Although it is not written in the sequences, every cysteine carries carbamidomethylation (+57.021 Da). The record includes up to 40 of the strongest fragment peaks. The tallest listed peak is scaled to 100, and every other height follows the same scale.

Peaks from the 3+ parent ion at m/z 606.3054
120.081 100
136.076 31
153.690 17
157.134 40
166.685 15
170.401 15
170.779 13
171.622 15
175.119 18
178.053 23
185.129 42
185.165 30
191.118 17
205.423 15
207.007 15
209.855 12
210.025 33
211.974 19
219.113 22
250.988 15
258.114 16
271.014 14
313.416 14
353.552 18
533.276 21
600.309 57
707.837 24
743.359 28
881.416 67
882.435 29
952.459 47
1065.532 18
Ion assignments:
* 175.119 = y1 +R
* 600.309 = y5
* 881.416 = y8 +GSH
* 952.459 = y9 +A
* 1065.532 = y10 +L
* 533.276 = y10^2+
* 707.837 = y13^2+ +EGY
* 743.359 = y14^2+ +A
* 185.129 = b2 +IA
* 157.134 = a2
* 191.118 = internal AF-28
* 219.113 = internal AF
* 120.081 = imm F
* 136.076 = imm Y
Proposed peptides: {"IAFAEGYLAGSHPDNVR": "99%"}
Elemental formula: C81H121N23O25
Calculated mass: 1815.8904 Da
Precursor mass error: +2.2 ppm
Bond coverage: 8 of 16
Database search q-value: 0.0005
Observed mass: 1815.894 Da

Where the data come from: Proteins were cut into peptides with trypsin. The measurements used Q Exactive as the mass spectrometer and HCD for fragmentation.